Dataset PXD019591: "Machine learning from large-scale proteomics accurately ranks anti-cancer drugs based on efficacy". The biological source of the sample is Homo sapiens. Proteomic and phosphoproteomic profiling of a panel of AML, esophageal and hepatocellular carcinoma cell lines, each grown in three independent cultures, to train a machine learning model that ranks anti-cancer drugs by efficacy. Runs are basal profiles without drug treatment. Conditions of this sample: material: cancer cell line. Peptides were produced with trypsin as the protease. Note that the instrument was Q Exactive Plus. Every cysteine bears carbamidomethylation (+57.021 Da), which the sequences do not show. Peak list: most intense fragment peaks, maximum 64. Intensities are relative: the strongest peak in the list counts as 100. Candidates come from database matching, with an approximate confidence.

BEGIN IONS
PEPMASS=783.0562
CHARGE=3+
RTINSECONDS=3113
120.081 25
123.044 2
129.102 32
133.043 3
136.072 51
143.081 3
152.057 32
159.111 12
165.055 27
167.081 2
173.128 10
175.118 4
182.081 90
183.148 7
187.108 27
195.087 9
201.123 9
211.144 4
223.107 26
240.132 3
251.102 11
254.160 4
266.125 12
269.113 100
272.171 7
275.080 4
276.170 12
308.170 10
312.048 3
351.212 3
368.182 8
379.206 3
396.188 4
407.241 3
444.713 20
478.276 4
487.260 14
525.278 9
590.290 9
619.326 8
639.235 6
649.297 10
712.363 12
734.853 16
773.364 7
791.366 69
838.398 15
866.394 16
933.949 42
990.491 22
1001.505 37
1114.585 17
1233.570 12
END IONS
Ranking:
- AAFKGDSGGPLLCNNVAHGIVSY | 90%
Modifications: only the fixed ones
Elemental formula: C103H159N29O32S
Monoisotopic mass: 2346.1427 Da
Precursor error: +1.7 ppm
Intensity explained: 64%
Cleavages seen: 10 of 22
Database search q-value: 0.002
Protein match: Cathepsin G (CTSG, P08311)
Location: 195-217
Organism: Homo sapiens
Peptide ends: one end was not made by the enzyme
Order not shown by the fragments: F3-D6, S7-G9, C13-G19
Fragment assignments:
mz,ion
182.081,y1
269.113,y2
368.182,y3
1233.570,y11
143.081,b2
590.290,b6
791.366,b9
396.188,b9++
444.713,b10++
1001.505,b11
1114.585,b12
933.949,b19++
990.491,b20++
251.102,y2-H2O
773.364,b9-H2O
159.111,int(VS-CO)
183.148,int(PL-CO)
187.108,int(VS)
195.087,int(HG)
211.144,int(PL)
266.125,int(AHG)
275.080,int(CN)
276.170,int(FK)
308.170,int(VAH)
379.206,int(AHGI)
407.241,int(HGIV)
120.081,immonium F
133.043,immonium C(cam)